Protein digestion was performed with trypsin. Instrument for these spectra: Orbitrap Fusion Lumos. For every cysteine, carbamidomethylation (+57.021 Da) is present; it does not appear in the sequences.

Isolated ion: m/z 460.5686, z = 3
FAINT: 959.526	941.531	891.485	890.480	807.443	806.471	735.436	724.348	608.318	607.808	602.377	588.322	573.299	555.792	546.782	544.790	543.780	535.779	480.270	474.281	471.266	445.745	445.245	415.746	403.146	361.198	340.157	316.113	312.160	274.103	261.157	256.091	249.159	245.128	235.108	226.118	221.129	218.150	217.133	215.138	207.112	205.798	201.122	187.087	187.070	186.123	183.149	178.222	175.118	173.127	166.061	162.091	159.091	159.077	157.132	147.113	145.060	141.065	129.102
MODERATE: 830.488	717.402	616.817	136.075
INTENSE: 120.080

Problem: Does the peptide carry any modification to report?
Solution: No modification to report.

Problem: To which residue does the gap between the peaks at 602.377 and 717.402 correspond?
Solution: It works out to 115.025, which fits aspartate (D) (residue mass 115.027).

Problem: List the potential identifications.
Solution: FSGEELDKLWR
Estimated probability: 0.99

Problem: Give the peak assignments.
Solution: 120.08 -> immonium F, 145.06 -> int(SG), 159.08 -> int(GE-CO), 159.09 -> immonium W, 175.12 -> y1, 187.07 -> int(GE), 207.11 -> a2, 235.11 -> b2, 256.09 -> int(SGE-H2O), 274.10 -> int(SGE), 316.11 -> int(GEE), 361.20 -> y2, 403.15 -> int(SGEE), 415.75 -> y6²⁺, 471.27 -> y7-H2O²⁺, 474.28 -> y3, 480.27 -> y7²⁺, 535.78 -> y8-H2O²⁺, 544.79 -> y8²⁺, 573.30 -> y9²⁺, 602.38 -> y4, 607.81 -> y10-H2O²⁺, 616.82 -> y10²⁺, 717.40 -> y5, 830.49 -> y6, 959.53 -> y7

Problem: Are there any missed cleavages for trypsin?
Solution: After K8; 1 in total.

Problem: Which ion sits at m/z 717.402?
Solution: The signal at m/z 717.402 is annotated y5: the last 5 residues (DKLWR), charge 1+.